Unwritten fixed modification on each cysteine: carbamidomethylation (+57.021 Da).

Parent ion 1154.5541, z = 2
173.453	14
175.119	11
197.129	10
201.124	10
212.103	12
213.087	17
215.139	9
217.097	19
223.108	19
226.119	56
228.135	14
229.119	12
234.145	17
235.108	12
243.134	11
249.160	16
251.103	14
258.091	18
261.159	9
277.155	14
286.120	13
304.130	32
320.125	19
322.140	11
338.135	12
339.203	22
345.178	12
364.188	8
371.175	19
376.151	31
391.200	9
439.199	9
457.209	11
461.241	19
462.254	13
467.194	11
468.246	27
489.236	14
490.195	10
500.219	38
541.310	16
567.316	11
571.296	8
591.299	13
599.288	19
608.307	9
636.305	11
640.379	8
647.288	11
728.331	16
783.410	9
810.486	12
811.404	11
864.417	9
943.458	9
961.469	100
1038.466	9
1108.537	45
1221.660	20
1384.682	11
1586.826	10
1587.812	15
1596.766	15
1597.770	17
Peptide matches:
  FSSYLNPDYIFPCLEVESK | 90%
PTMs: only the fixed ones | Molecular formula: C107H154N22O33S | Theoretical neutral mass: 2307.0769 Da | Precursor mass error: +7.2 ppm | Species: Fusobacterium nucleatum
Annotated peaks: b2-18 = 217.097, y2 = 234.145, b2 = 235.108, b3-18 = 304.130, internal SSY-18 = 320.125, b3 = 322.140, internal SSY = 338.135, y3-18 = 345.178, internal SYL = 364.188, internal PCL = 371.175, internal PDY = 376.151, internal YLN = 391.200, y4 = 462.254, b4-18 = 467.194, internal PDYI = 489.236, internal NPDY = 490.195, internal PCLE = 500.219, y5 = 591.299, internal PCLEV = 599.288, internal PDYIF = 636.305, internal PCLEVE = 728.331, y7 = 864.417, y8-18 = 943.458, y8 = 961.469, y9 = 1108.537, y11 = 1384.682, y13 = 1596.766, y13 13C = 1597.770

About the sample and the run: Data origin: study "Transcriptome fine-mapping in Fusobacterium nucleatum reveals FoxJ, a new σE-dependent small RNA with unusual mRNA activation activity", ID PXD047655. The sample comes from Fusobacterium nucleatum subsp. nucleatum ATCC 23726. The sample: strain: ATCC 23726; material: cells; genome: NZ_CP028109.1. The digesting enzyme was trypsin. Setup: Orbitrap Fusion, HCD.